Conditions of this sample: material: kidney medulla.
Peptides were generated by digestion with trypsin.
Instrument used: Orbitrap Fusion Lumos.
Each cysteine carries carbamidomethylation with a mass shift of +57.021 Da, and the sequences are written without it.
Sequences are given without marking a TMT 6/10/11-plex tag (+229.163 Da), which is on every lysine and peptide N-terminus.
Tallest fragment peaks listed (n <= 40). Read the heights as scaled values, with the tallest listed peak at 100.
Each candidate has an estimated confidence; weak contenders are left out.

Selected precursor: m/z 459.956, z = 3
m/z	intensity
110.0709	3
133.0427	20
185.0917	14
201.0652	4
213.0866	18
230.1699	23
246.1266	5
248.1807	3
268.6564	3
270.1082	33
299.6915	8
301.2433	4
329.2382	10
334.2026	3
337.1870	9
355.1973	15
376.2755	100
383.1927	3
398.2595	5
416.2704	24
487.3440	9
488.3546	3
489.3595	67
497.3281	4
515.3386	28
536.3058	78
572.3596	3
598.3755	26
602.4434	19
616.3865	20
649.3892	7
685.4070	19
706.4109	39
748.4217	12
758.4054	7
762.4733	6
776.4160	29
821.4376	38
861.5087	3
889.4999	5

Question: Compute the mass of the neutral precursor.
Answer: The calculation (m/z − 1.00728) × 3 returns 1376.846 Da.

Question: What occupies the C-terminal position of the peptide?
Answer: Lysine (K).

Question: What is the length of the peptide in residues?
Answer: 8 residues long.

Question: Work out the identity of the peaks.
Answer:
376.2755 → y1 +K
489.3595 → y2 +I
602.4434 → y3 +L
762.4733 → y4 +C
329.2382 → b1 +V
416.2704 → b2 +S
515.3386 → b3 +V
616.3865 → b4 +T
776.4160 → b5 +C
889.4999 → b6 +L
398.2595 → b2-H2O
497.3281 → b3-H2O
598.3755 → b4-H2O
758.4054 → b5-H2O
301.2433 → a1
487.3440 → a3
748.4217 → a5
861.5087 → a6
133.0427 → imm C(cam)
230.1699 → whole tag

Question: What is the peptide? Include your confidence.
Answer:
1. VSVTCLIK	high

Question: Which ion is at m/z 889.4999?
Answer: The m/z 889.4999 peak is b6, meaning the first 6 residues (VSVTCL), charge 1+.

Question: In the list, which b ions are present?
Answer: b1, b2, b3, b4, b5 and b6.